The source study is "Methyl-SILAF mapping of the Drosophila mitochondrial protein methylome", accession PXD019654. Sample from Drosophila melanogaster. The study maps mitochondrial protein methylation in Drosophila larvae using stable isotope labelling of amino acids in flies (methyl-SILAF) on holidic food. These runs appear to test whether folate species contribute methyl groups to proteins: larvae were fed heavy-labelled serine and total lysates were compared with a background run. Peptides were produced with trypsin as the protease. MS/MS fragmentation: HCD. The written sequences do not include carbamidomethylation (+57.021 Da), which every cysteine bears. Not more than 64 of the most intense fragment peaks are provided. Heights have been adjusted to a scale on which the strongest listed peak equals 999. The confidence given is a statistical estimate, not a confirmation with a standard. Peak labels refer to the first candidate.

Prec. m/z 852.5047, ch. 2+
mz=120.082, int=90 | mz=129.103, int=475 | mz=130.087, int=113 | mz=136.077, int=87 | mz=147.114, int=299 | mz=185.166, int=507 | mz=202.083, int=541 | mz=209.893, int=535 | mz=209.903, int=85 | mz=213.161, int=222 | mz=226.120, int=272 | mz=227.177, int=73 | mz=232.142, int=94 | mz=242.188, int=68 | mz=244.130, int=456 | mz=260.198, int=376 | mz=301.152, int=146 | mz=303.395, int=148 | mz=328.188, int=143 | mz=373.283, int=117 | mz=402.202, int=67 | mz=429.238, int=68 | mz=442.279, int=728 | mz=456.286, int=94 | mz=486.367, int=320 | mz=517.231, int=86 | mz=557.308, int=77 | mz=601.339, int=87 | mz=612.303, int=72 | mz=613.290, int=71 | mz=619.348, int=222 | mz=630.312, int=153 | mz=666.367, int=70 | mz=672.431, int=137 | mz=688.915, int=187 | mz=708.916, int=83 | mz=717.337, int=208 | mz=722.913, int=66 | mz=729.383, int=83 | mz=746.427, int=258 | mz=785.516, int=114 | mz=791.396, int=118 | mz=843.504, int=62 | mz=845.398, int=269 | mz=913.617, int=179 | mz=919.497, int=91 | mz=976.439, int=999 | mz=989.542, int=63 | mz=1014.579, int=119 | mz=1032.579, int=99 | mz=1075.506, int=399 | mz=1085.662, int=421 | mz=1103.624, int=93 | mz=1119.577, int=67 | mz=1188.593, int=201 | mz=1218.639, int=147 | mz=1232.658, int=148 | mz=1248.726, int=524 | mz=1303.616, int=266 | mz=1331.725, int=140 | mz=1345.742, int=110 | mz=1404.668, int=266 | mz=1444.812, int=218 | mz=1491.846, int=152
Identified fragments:
m/z 147.114: y1+
m/z 260.198: y2+
m/z 373.283: y3+
m/z 486.367: y4+
m/z 672.431: y6+
m/z 785.516: y7+
m/z 913.617: y8+
m/z 1085.662: y10+
m/z 1248.726: y11+
m/z 688.915: y12++
m/z 1491.846: y13+
m/z 746.427: y13++
m/z 213.161: b2+
m/z 328.188: b3+
m/z 456.286: b4+
m/z 619.348: b5+
m/z 791.396: b7+
m/z 919.497: b8+
m/z 1032.579: b9+
m/z 1103.624: b10+
m/z 1218.639: b11+
m/z 1331.725: b12+
m/z 666.367: b12++
m/z 1444.812: b13+
m/z 722.913: b13++
m/z 129.103: y1-H2O+
m/z 130.087: y1-NH3+
m/z 242.188: y2-H2O+
m/z 601.339: b5-H2O+
m/z 185.166: a2+
m/z 843.504: parent-H2O++
m/z 227.177: internal LL
m/z 244.130: internal DK
m/z 136.077: Y immonium
Candidate: VIDKYGDKIADLLLK (prob. 0.99)
Monoisotopic mass: 1702.9869 Da | Protein match: BcDNA.GH08312 (Sap-r, Q9Y125) | Order not fixed by the main ion series: V1-I2, G6-D7
Likely also present: SNVTDLVMQCDPLGR [z=2] - b2+ 202.083, y2+ 232.142, b3+ 301.152, b4+ 402.202, y4+ 442.279, b5+ 517.231, y5+ 557.308, b6+ 630.312, y6+ 717.337, b7+ 729.383, y7+ 845.398, y8+ 976.439, y9+ 1075.506, y10+ 1188.593, y11+ 1303.616, y12+ 1404.668